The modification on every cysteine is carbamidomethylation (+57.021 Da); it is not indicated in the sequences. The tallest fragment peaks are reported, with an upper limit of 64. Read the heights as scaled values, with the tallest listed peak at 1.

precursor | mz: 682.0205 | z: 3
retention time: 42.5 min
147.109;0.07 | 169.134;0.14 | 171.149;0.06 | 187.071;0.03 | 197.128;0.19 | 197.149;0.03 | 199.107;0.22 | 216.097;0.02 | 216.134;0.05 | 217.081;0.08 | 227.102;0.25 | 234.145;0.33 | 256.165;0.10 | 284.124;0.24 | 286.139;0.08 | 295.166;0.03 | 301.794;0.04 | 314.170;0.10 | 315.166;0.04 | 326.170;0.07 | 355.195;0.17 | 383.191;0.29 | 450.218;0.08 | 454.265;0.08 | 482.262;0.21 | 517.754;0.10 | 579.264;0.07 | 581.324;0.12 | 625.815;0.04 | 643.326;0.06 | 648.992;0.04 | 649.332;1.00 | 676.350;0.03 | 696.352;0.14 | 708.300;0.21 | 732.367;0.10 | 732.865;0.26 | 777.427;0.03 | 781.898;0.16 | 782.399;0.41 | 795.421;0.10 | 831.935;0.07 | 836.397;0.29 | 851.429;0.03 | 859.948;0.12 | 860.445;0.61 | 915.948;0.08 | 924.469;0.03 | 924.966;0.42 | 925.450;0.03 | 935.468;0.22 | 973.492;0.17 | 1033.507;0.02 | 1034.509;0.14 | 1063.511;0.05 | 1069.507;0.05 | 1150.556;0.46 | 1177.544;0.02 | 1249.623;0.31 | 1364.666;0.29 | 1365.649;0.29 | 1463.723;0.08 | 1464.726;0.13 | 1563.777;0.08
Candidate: VPEGVVVDVSQVKEESESK (prob. 99%)
Modifications: none
Theoretical neutral mass: 2043.0372 Da
Precursor error: +1.2 ppm
Matched intensity: 58%
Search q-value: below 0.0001
Protein match: protein disulfide-isomerase (SMACR_01494, A0A8S8ZG83)
Precursor neutral mass: 2043.040 Da
Residues the ladder does not order: S16-E17, S18-K19
Ion assignments:
169.13 → a2
187.07 → int. EG
197.13 → b2
199.11 → int. PE-CO
216.10 → int. SQ
216.13 → y2-H2O
217.08 → int. ES
227.10 → int. PE
234.15 → y2
256.17 → int. GVV
284.12 → int. PEG
286.14 → int. EGV
314.17 → int. VVD
315.17 → int. VSQ
326.17 → b3
355.20 → a4
383.19 → b4
450.22 → y4
454.27 → a5
482.26 → b5
579.26 → y5
581.32 → b6
648.99 → y18 3+
676.35 → precursor-NH3 3+
708.30 → y6
732.37 → y13 2+
781.90 → y14 2+
795.42 → b8
836.40 → y7
851.43 → y16-NH3 2+
859.95 → y16 2+
915.95 → y17-NH3 2+
924.47 → y17 2+
935.47 → y8
1063.51 → y9
1150.56 → y10
1249.62 → y11
1364.67 → y12
1463.72 → y13
1464.73 → y13 iso1

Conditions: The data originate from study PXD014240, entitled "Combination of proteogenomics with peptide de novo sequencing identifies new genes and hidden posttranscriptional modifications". Biological source: Sordaria macrospora. Sample conditions: strain: R19027 (wild type); genotype: wild type; genome: PRJNA391581; material: mycelium; time: 7 days; medium: BMM liquid medium; method: trypsin digestion, pH 8. For digestion, trypsin was used.